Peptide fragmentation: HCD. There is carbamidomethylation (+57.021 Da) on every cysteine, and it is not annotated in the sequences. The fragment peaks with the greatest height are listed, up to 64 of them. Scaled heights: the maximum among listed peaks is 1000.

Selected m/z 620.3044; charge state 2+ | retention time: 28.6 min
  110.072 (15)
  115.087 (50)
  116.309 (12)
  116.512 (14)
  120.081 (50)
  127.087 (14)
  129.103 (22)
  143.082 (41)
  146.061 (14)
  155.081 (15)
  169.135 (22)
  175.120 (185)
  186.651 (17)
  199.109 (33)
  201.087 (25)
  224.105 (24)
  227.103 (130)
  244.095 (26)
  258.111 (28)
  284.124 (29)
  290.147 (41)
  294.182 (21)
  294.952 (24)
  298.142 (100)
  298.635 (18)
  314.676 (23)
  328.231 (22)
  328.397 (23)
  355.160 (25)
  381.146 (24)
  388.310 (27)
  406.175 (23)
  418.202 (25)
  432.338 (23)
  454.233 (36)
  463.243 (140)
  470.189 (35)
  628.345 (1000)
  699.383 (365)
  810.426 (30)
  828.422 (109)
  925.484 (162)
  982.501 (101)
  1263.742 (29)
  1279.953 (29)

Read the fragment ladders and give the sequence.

The precursor m/z of 620.3044 at charge 2+ translates to a neutral mass of 1238.594 Da.

For the y series, read from the C-terminus and start from water plus a proton (19.018):
y1 175.120: +156.102 = R
y2 290.147: +115.027 = D
y3 418.202: +128.055 = Q
y5 628.345: +210.143 = maybe L/I + P; order not shown
y6 699.383: +71.038 = A
y7 828.422: +129.039 = E
y8 925.484: +97.062 = P
y9 982.501: +57.017 = G
Mass difference, last y ion to MH+: 257.10 = maybe A + W, or C(+57.02) + P, or E + Q; order not shown

b series, N-terminal residue first, counted from a proton (1.007):
b2 143.082: +142.075 = tentatively A + A
b3 258.111: +115.029 = D

Reading, N- to C-terminus: [142.075 Da]DGPEA[210.143 Da]QDR (unresolved stretches are given as masses).

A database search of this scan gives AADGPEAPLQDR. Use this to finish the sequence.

AA accounts for the 142.075 gap (calc. 142.074).
PL accounts for the 210.143 gap (calc. 210.137).
Its calculated mass is 1238.589 Da, and the precursor gives 1238.594.

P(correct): 0.99
Peaks accounted for:
- a2, 115.09
- int GP-CO, 127.09
- b2, 143.08
- int GP, 155.08
- y1, 175.12
- int PE-CO, 199.11
- int EA, 201.09
- int PE, 227.10
- int QD, 244.10
- b3, 258.11
- int GPE, 284.12
- y2, 290.15
- int PEA, 298.14
- int GPEA, 355.16
- y3, 418.20
- y8-H2O^2, 454.23
- y8^2, 463.24
- y5, 628.35
- y6, 699.38
- y7, 828.42
- y8, 925.48
- y9, 982.50